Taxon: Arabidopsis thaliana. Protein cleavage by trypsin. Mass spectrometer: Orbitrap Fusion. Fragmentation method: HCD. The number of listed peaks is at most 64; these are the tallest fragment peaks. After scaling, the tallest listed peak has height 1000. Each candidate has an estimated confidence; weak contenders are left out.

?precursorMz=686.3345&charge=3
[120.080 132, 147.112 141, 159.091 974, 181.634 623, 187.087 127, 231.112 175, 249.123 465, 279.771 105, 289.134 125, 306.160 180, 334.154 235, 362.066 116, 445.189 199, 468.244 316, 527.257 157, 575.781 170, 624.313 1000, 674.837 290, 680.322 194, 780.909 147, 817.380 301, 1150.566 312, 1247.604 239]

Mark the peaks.
y1: 147.11
y4: 468.24
y6: 680.32
y7: 817.38
y9^2: 527.26
y10: 1150.57
y10^2: 575.78
y11: 1247.60
y11^2: 624.31
y12^2: 674.84
b3-18: 445.19
a2: 249.12
internal FW-28: 306.16
internal FW: 334.15
F immonium: 120.08
W immonium: 159.09

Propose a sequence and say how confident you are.
EFWFVTPPHVHPDASYK (almost certain, 99%)

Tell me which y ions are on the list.
y1, y4, y6, y7, y9, y10, y11 and y12.